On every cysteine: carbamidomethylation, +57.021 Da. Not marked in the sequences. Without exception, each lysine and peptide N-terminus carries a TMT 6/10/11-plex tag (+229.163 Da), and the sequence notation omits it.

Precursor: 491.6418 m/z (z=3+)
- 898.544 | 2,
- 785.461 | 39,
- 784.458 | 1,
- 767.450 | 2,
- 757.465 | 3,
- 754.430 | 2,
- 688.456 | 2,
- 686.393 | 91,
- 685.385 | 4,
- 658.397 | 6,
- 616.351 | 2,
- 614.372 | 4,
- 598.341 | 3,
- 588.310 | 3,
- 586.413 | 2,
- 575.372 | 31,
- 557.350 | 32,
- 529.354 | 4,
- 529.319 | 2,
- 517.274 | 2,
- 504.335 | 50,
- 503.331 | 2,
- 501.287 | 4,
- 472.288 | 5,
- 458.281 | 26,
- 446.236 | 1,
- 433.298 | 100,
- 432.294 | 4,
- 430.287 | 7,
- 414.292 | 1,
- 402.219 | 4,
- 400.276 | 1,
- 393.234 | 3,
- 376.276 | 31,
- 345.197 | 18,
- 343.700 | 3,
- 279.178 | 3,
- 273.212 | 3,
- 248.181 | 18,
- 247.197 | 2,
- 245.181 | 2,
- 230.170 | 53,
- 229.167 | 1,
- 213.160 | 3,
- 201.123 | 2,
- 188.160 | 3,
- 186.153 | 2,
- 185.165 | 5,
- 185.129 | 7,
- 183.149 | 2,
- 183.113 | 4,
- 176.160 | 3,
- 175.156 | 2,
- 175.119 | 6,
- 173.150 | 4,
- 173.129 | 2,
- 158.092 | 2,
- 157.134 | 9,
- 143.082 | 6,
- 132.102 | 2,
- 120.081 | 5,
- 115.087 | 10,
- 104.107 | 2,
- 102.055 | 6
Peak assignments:
433.298,y2
686.393,b4
230.170,whole tag
504.335,y3
785.461,b5
557.350,b3
376.276,y1
575.372,y4
458.281,b2
345.197,b1
115.087,AA-CO internal
157.134,LA-CO internal
185.129,LA internal
430.287,a2
658.397,a4
143.082,AA internal
102.055,imm E
185.165,LV-CO internal
529.354,a3
213.160,LV internal
757.465,a5
898.544,b6
688.456,y5
767.450,b5-H2O
Top candidate: DLVEVLAAGK
Confidence in the match: high, 99%
Other candidates: -
Elemental formula: C61[13C]8H119N13[15N]2O19
Mass error: +1.4 ppm
Matched intensity: 82%
Order taken from the database: none

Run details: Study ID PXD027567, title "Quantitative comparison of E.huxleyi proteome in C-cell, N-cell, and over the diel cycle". Source species: Emiliania huxleyi. Protease used: trypsin. Instrument: Q Exactive HF (fragmentation by HCD).